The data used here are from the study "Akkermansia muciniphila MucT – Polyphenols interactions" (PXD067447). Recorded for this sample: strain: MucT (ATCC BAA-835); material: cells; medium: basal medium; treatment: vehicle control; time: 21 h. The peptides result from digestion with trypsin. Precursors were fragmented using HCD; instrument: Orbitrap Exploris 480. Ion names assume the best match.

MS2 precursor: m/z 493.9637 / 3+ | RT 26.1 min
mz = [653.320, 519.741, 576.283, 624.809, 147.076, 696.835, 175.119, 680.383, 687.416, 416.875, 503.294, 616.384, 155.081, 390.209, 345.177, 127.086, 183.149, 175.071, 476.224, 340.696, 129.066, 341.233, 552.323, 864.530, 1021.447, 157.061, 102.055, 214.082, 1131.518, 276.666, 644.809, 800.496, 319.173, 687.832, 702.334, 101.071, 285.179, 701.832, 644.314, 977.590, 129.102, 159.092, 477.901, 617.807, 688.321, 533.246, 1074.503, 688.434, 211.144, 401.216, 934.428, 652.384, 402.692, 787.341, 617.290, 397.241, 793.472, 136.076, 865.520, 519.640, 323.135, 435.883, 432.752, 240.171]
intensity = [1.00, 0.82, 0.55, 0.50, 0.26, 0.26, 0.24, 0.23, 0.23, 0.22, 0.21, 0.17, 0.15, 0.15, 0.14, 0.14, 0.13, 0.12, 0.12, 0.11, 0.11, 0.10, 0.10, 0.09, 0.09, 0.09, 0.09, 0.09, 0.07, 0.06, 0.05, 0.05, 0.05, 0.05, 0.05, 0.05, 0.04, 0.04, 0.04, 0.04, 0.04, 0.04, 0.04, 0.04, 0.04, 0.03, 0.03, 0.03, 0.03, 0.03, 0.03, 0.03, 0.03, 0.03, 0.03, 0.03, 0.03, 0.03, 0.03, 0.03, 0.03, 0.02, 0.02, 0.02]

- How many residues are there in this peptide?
  14 residues.

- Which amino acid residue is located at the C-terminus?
  Residue: arginine (R).

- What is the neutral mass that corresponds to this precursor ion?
  1478.869 Da, which is the difference m/z − 1.00728 multiplied by 3.

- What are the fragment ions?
  101.071 (Q immonium), 127.086 (b2-NH3++), 175.119 (y1), 276.666 (b5++), 319.173 (y3), 340.696 (b6++), 341.233 (b3), 390.209 (y4), 397.241 (b7++), 432.752 (b8++), 503.294 (y5), 552.323 (b5), 616.384 (y6), 652.384 (a6), 680.383 (b6), 687.416 (y7), 793.472 (b7), 800.496 (y8), 977.590 (b9)

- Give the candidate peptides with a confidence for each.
  RIAPNQLAIIASGR (secure, 99%)

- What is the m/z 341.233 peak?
  Ion: b3. m/z: 341.233. Corresponds to the first 3 residues (RIA), charge 1+.

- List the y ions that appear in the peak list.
  y1, y3, y4, y5, y6, y7 and y8.

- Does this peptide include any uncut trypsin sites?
  After R1; 1 in total.